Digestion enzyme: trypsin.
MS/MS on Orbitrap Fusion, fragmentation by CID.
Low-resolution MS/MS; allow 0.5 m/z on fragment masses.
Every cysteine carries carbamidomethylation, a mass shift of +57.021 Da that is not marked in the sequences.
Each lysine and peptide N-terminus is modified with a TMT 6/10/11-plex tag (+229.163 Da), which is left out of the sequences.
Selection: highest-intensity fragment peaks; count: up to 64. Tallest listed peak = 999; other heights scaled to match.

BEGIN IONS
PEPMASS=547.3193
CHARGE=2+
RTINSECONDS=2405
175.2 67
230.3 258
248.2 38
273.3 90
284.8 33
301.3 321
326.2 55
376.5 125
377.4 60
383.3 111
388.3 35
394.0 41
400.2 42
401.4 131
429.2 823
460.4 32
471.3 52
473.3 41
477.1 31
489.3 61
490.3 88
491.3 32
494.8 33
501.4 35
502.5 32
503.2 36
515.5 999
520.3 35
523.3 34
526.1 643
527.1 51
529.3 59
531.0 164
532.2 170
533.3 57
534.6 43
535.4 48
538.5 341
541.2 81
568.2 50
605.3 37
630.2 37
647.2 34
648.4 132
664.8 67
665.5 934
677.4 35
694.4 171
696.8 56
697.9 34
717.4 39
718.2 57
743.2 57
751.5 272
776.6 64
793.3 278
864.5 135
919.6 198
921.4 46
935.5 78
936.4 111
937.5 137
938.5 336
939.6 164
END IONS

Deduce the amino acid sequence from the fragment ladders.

Precursor m/z 547.3193, charge 2+, neutral mass 1092.624 Da.

The y ions, taken from the C-terminus, build up from water plus a proton (19.018):
y1 175.2: +156.2 = R
y 400.2: +225.0 = a gap that may be P + Q (this step gives no order)
y 471.3: +71.1 = A
y 568.2: +96.9 = P
y 665.5: +97.3 = P
y 793.3: +127.8 = Q
From the last y ion to the intact peptide (MH+): 300.3 = A with the terminal +229.16

b-ion ladder, read starting at the N-terminus, from a single proton (1.007):
b1 301.3: +300.3 = A with the terminal +229.16
b2 429.2: +127.9 = Q
b3 526.1: +96.9 = P
b5 694.4: +168.3 = a gap that may be A + P (this step gives no order)
b6 751.5: +57.1 = G
b8 919.6: +168.1 = a gap that may be A + P (this step gives no order)
The last b ion falls 156.0 short of MH+ minus water, which corresponds to R

Together the steps give AQPPAG<168.1>R, with each open stretch written as its mass.

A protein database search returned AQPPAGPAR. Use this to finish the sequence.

PA weighs 168.090, for the gap of 168.1.
Peptide mass: 1092.624 Da (calculated).

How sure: 99%
Assignments:
- 175.2: y(1)
- 400.2: y(4)
- 471.3: y(5)
- 568.2: y(6)
- 665.5: y(7)
- 793.3: y(8)
- 301.3: b(1)
- 429.2: b(2)
- 526.1: b(3)
- 694.4: b(5)
- 751.5: b(6)
- 919.6: b(8)
- 326.2: y(3)-NH3
- 383.3: y(4)-NH3
- 648.4: y(7)-NH3
- 605.3: b(4)-H2O
- 677.4: b(5)-NH3
- 273.3: a(1)
- 401.4: a(2)
- 538.5: parent-H2O²⁺
- 527.1: b(3) 13C